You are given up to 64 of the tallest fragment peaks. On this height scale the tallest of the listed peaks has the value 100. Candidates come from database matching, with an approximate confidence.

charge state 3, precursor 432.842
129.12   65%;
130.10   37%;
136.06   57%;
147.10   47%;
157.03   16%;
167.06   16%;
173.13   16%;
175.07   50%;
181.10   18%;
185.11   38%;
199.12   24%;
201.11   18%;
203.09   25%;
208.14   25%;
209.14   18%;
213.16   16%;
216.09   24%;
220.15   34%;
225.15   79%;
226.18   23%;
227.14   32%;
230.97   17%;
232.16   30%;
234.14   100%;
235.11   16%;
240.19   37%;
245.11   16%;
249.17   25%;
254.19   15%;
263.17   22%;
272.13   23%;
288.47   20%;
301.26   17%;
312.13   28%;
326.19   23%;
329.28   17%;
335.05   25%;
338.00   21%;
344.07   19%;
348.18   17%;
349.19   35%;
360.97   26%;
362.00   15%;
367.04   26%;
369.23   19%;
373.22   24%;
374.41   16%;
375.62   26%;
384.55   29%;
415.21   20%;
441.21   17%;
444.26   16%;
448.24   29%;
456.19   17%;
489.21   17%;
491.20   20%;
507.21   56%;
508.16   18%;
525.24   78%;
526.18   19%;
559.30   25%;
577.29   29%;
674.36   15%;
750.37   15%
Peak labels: y2 = 234.14 | b2 = 225.15 | b6-H3PO4 = 525.24 | y1-H2O = 129.12 | y3^2+ = 175.07 | y1 = 147.10 | b4^2+ = 185.11 | y3 = 349.19 | y5 = 577.29 | y4 = 448.24 | b3 or b6^2+ = 312.13 | y5-H2O = 559.30 | b6-H3PO4^2+ = 263.17 | b4 = 369.23 | b6-H3PO4 isotope = 526.18 | b5 = 456.19 | y6 = 674.36
Best match: SHSGSS(+79.97)PEVDSK
Certainty: strong
Lower-ranked matches: SHSGS(+79.97)SPEVDSK (very weak)
Mods: phosphorylation on S6; Theoretical neutral mass: 1295.5031 Da; Intensity explained: 39%; From protein: Serine/arginine repetitive matrix protein 2 (Srrm2, Q8BTI8); Taxon: Mus musculus

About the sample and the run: This sample is of Mus musculus origin. What were the spectra measured on? Orbitrap Fusion Lumos. Fragment masses are of low resolution, good to about 0.5 m/z.